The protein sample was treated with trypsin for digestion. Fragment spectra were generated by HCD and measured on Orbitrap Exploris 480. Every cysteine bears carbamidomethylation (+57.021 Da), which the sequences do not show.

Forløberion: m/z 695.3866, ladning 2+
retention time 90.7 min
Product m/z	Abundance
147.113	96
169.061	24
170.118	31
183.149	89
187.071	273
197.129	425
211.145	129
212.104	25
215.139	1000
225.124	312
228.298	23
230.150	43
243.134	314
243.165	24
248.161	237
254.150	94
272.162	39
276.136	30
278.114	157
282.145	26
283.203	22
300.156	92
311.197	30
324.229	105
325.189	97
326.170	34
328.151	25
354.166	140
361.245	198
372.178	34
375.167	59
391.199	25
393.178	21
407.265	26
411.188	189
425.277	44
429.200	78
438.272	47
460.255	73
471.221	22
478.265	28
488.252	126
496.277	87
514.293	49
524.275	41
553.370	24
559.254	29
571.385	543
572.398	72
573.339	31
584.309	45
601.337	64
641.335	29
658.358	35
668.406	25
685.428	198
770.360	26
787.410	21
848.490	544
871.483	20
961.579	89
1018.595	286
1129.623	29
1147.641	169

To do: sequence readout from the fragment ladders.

Taking the precursor at m/z 695.3866 with its charge of 2+, we get a neutral mass of 1388.759 Da.

y series, C-terminal residue first, counted from water plus a proton (19.018):
y1 147.113: +128.095 = K
y2 248.161: +101.048 = T
y3 361.245: +113.084 = L/I
y5 571.385: +210.140 = a gap, perhaps L/I + P
y6 685.428: +114.043 = N
y7 848.490: +163.062 = Y
y8 961.579: +113.089 = L/I
y9 1018.595: +57.016 = G
y10 1147.641: +129.046 = E
From the final y ion to the whole peptide (MH+): 242.12 = a gap, perhaps E + L/I, or K + N

b ions, from the N-terminus, starting at a proton (1.007):
b2 243.134: +242.127 = a gap, perhaps E + L/I, or K + N
b3 372.178: +129.044 = E
b4 429.200: +57.022 = G

That gives [gap 242.127]EGLYN[gap 210.140]LTK; these steps do not settle the rest. Read L as L or I.

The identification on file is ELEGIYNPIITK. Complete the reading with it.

- EL: calculated 242.127, observed 242.127
- PI: calculated 210.137, observed 210.140
Whole peptide: calculated 1388.755 Da, measured 1388.759.

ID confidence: 99%
Peak annotations:
  147.113 y1
  248.161 y2
  361.245 y3
  571.385 y5
  685.428 y6
  848.490 y7
  961.579 y8
  1018.595 y9
  1147.641 y10
  243.134 b2
  372.178 b3
  429.200 b4
  230.150 y2-H2O
  553.370 y5-H2O
  668.406 y6-NH3
  1129.623 y10-H2O
  225.124 b2-H2O
  354.166 b3-H2O
  411.188 b4-H2O
  524.275 b5-H2O
  215.139 a2
  169.061 int. EG-H2O
  183.149 int. PI-CO
  187.071 int. EG
  211.145 int. PI
  212.104 int. NP
  278.114 int. YN
  282.145 int. LEG-H2O
  300.156 int. LEG
  324.229 int. PII
  325.189 int. NPI
  375.167 int. YNP
  391.199 int. IYN
  425.277 int. PIIT
  438.272 int. NPII
  488.252 int. IYNP